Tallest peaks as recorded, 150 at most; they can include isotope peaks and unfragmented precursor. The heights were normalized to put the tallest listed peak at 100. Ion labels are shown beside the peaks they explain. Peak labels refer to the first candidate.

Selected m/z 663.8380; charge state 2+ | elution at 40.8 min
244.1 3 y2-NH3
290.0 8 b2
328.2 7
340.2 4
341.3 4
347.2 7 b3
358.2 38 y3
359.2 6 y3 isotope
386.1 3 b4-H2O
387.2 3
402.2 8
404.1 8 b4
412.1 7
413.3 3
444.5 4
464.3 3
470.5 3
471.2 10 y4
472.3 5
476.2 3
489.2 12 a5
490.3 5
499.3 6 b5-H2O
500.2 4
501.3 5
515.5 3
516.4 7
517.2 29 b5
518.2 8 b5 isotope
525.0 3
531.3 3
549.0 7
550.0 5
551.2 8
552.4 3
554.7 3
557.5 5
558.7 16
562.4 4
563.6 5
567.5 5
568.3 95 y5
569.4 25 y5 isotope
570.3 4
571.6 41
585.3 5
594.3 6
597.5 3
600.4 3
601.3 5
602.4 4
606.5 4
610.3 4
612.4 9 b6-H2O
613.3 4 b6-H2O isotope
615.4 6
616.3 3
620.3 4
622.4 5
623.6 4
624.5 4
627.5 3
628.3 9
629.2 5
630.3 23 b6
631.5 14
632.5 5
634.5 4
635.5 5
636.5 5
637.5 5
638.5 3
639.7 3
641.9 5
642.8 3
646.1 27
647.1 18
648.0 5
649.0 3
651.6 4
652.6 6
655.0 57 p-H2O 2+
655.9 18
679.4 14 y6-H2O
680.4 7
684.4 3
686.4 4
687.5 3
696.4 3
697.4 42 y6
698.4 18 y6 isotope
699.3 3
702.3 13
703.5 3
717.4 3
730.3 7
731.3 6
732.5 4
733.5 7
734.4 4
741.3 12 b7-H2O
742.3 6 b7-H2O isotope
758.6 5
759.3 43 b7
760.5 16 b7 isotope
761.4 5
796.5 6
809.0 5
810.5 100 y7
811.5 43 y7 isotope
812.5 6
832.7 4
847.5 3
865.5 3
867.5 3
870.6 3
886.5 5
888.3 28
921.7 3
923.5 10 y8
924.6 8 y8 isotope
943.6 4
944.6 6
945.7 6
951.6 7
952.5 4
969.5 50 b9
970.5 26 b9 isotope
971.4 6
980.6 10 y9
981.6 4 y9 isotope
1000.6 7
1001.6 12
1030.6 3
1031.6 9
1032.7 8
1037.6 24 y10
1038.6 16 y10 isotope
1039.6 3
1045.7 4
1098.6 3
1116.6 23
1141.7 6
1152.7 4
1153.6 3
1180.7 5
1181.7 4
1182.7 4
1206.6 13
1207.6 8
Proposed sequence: C[+71.0371]DGGILEPLPNK
Chance of being right: 99%
Mods: propionamide on C1; Calculated mass: 1325.6649 Da; Precursor mass error: -2.6 ppm; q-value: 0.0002; Observed mass: 1325.661 Da

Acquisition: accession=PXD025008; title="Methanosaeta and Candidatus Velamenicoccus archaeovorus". Sample conditions: run type: fraction series; organism: Methanosaeta and Candidatus Velamenicoccus archaeovorus (enrichment culture); material: cells; medium: methanogenic medium with limonene as carbon source; extract: 10 000 S pellet (10kS cells); fraction: gel slice 02. The proteins had been digested by trypsin. Note that the data were acquired on LTQ Orbitrap Velos with CID fragmentation. Fragment tolerance: 0.5 m/z.